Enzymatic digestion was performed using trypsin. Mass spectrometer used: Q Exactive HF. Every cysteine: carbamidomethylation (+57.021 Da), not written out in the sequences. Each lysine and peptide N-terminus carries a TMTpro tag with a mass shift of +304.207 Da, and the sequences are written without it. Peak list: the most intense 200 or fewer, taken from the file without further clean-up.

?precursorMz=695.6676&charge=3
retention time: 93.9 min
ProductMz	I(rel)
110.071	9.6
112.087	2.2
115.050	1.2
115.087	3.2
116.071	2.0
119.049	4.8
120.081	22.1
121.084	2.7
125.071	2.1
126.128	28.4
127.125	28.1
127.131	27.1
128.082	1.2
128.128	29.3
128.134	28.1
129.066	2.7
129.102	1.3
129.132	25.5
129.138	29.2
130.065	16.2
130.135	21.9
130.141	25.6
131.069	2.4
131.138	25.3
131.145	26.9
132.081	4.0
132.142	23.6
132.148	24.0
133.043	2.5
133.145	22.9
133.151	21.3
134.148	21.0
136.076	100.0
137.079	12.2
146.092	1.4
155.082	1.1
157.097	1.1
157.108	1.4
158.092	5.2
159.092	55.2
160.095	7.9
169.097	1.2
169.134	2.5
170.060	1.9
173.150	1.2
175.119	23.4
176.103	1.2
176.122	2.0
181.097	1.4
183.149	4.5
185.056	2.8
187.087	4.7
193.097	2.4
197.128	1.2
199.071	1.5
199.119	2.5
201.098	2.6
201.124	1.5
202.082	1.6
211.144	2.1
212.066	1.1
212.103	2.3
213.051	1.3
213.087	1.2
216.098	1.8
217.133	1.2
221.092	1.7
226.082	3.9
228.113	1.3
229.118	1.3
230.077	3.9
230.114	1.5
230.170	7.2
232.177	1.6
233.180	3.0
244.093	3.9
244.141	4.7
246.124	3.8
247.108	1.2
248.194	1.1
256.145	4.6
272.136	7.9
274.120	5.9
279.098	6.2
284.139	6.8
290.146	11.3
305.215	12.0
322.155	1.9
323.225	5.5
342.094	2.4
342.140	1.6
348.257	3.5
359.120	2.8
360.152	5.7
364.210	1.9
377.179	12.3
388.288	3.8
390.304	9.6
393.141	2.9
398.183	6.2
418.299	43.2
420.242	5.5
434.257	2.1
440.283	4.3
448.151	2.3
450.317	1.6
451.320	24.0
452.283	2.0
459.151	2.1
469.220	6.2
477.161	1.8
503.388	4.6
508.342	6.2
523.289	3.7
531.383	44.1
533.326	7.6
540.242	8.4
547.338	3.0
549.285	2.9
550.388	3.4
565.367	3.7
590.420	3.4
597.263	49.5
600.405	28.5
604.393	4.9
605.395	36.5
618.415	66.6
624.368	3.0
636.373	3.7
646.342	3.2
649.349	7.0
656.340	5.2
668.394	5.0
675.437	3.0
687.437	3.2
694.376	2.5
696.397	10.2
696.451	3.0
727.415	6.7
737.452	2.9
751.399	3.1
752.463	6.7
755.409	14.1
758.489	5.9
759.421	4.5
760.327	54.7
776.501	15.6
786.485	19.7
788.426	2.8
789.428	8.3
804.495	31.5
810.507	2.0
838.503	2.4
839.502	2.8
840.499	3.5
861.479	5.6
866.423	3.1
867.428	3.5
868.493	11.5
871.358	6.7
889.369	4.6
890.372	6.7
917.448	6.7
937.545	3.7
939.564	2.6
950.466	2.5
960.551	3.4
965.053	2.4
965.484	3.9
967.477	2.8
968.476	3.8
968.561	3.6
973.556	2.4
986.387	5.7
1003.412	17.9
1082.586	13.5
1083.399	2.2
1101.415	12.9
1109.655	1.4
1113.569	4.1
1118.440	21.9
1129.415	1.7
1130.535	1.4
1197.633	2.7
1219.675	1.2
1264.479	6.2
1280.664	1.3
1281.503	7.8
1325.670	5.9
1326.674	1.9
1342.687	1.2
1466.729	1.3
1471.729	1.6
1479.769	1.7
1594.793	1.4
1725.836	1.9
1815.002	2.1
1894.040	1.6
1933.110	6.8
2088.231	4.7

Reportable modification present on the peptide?
Yes. To be listed: deamidation on N13.

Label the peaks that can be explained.
112.09 (immonium R-NH3), 126.13 (reporter ion), 127.13 (reporter ion), 127.13 (reporter ion), 128.13 (reporter ion), 128.13 (reporter ion), 129.13 (reporter ion), 129.14 (reporter ion), 130.14 (reporter ion), 130.14 (reporter ion), 131.14 (reporter ion), 131.15 (reporter ion), 132.14 (reporter ion), 132.15 (reporter ion), 133.15 (reporter ion), 133.15 (reporter ion), 134.15 (reporter ion), 136.08 (immonium Y), 137.08 (immonium Y iso1), 157.11 (y(1)-H2O), 158.09 (y(1)-NH3), 159.09 (immonium W), 160.10 (immonium W iso1), 175.12 (y(1)), 176.12 (y(1) iso1), 193.10 (int(YG-CO)), 201.12 (int(IS)), 202.08 (int(DN-CO)), 216.10 (int(NE-CO)), 221.09 (int(YG)), 226.08 (int(NE-H2O)), 230.08 (int(DN)), 244.09 (int(NE)), 246.12 (int(SW-CO)), 272.14 (y(2)-H2O), 274.12 (int(SW)), 279.10 (int(YD)), 290.15 (y(2)), 305.22 (tag ion), 359.12 (int(DNE)), 360.15 (y(3)-NH3), 377.18 (y(3)), 390.30 (a(1)), 393.14 (int(YDN)), 418.30 (b(1)), 503.39 (a(2)), 531.38 (b(2)), 540.24 (y(4)), 590.42 (a(3)), 597.26 (y(5)), 600.41 (b(3)-H2O), 618.42 (b(3)), 760.33 (y(6)), 776.50 (a(4)), 786.49 (b(4)-H2O), 804.50 (b(4)), 871.36 (y(7)-H2O), 889.37 (y(7)), 986.39 (y(8)-NH3), 1003.41 (y(8)), 1082.59 (b(6)), 1101.42 (y(9)-NH3), 1118.44 (y(9)), 1264.48 (y(10)-NH3), 1281.50 (y(10)), 1325.67 (b(8)), 1326.67 (b(8) iso1)

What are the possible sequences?
LISWYDNEYGYSN(deam)R (confidence 98%)

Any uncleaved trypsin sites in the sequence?
No.

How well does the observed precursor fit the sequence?
Theory gives m/z 695.6677; the error is then -0.1 ppm.

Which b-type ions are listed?
b1, b2, b3, b4, b6 and b8.